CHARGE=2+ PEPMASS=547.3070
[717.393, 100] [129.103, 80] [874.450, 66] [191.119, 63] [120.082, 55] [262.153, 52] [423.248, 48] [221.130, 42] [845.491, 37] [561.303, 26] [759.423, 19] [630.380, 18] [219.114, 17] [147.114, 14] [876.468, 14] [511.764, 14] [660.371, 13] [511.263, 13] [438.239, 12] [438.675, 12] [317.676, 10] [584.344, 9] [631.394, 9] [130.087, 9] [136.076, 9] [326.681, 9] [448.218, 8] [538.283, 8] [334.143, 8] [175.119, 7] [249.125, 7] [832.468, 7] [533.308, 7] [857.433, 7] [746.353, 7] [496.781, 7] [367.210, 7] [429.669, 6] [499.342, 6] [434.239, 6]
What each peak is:
| m/z | ion |
|---|---|
| 175.119 | y1 |
| 262.153 | y2 |
| 448.218 | y4 |
| 561.303 | y5 |
| 660.371 | y6 |
| 717.393 | y7 |
| 845.491 | y8 |
| 423.248 | y8^2 |
| 496.781 | y9^2 |
| 249.125 | b2 |
| 434.239 | b4 |
| 533.308 | b5 |
| 832.468 | b8 |
| 221.130 | a2 |
| 120.082 | imm. F |
Peptide: TFKGVLADSR
Match probability: 99%
Elemental formula: C48H80N14O15
Calculated monoisotopic mass: 1092.5928 Da
Cleavages seen: 8 of 9
From protein: Glycerol-3-phosphate responsive antiterminator (DEACI_1300, A0A8S0XVW6)
Location: 4-13
Protein's organism: Acididesulfobacillus acetoxydans
Order taken from the database: A7-D8
Probably co-isolated: AFDEMRPVK/2 at m/z 546.78, with y1 147.114, b2 219.114, b3 334.143, y4 499.342, y5 630.380, y6 759.423, y7 874.450

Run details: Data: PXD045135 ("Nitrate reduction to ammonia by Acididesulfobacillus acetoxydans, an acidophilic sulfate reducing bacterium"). Taxon: Acididesulfobacillus acetoxydans. Experimental condition: strain: DSM 29876; material: cells; medium: anoxic basal medium with glycerol and yeast extract; time: mid-exponential phase; treatment: sulfate as electron acceptor (20 mM sulfate). The enzyme used for digestion was trypsin. Instrument: Orbitrap Exploris 480; fragmentation: HCD.